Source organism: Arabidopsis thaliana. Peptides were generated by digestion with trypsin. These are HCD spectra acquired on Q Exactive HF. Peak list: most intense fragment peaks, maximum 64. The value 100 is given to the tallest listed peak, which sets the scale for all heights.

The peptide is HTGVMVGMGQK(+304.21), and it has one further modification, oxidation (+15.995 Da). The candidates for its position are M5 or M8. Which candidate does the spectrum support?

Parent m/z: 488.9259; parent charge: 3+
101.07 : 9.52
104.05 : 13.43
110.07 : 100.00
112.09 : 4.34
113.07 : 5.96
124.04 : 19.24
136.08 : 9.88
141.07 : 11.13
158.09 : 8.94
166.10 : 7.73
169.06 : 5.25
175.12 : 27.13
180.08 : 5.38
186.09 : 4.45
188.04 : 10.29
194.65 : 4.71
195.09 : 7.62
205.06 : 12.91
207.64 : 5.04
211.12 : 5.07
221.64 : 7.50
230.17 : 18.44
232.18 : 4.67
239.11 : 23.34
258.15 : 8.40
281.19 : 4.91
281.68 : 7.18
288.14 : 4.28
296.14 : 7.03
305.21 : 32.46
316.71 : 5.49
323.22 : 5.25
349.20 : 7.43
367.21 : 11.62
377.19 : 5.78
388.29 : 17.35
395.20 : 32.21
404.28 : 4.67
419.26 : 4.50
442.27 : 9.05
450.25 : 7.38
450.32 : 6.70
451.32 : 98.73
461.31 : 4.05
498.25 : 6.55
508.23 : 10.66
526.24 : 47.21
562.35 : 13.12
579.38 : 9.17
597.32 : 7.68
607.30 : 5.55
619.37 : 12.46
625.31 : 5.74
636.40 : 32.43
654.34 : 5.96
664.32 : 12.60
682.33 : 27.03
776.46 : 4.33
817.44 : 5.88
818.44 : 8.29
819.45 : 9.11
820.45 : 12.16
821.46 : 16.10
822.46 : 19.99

b5 at 526.24, b6 at 625.31 and b7 at 682.33: consistent with M8, not with M5. M8 carries the modification: HTGVMVGM(+15.99)GQK(+304.21).

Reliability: 99%
Peak annotations:
- immonium H, 110.07
- y1, 451.32
- b5, 526.24
- tag ion, 305.21
- y3, 636.40
- b4, 395.20
- b7, 682.33
- b2, 239.11
- immonium M, 104.05
- y2-NH3, 562.35
- internal-GM(+15.99), 205.06
- b7-H2O, 664.32
- y3-NH3, 619.37
- a4, 367.21
- b5-H2O, 508.23
- immonium Q, 101.07
- y2, 579.38
- internal-GQ-CO, 158.09
- internal-TGV, 258.15
- a6, 597.32
- y2-NH3 2+, 281.68
- b3, 296.14
- a5, 498.25
- a7, 654.34
- b4-H2O, 377.19
- b6, 625.31
- b6-H2O, 607.30
- a2, 211.12
- internal-GQ, 186.09
- y5-CH4SO, 776.46
- internal-GVM, 288.14